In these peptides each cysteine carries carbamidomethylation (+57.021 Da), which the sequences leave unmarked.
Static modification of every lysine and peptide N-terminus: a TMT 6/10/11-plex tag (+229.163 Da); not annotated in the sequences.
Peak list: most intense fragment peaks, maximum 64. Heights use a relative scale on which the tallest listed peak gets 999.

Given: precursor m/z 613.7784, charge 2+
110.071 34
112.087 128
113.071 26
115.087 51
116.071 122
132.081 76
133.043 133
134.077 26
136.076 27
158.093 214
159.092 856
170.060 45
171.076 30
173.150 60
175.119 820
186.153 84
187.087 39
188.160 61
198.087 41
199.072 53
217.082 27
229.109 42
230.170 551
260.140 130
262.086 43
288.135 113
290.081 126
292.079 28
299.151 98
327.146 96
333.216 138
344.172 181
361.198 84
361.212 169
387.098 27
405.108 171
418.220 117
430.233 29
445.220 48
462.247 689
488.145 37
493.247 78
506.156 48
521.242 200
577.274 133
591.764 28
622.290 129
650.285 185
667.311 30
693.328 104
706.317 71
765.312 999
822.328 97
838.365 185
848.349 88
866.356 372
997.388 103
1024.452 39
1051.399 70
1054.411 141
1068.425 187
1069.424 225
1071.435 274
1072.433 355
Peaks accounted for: 175.12 y1; 361.20 y2; 462.25 y3; 577.27 y4; 706.32 y5; 361.21 b1; 521.24 b2; 650.29 b3; 765.31 b4; 866.36 b5; 158.09 y1-NH3; 344.17 y2-NH3; 445.22 y3-NH3; 848.35 b5-H2O; 333.22 a1; 493.25 a2; 622.29 a3; 838.37 a5; 199.07 int DT-H2O; 217.08 int DT; 260.14 int TW-CO; 262.09 int CE-CO; 288.14 int TW; 290.08 int CE; 387.10 int CED-H2O; 405.11 int CED; 506.16 int CEDT; 112.09 immonium R-NH3; 133.04 immonium C(cam); 159.09 immonium W; 230.17 cleaved tag
Sequence: MCEDTWR
How sure: 0.99
Formula: C48[13C]4H80N13[15N]O16S2 | Calculated mass: 1225.5423 Da | Explained intensity: 72% | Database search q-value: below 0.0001 | Protein: UDP-glucose 4-epimerase (Gale, Q9W0P5) | Protein's organism: Drosophila melanogaster

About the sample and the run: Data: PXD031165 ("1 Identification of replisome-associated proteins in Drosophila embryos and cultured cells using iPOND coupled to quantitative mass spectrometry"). Source species: Drosophila melanogaster. Sample conditions: extract: iPOND streptavidin pull-down of EdU-labelled nascent chromatin; multiplexed conditions: EdU pulse and thymidine chase replicates. Enzyme: trypsin. Peptides were fragmented with HCD.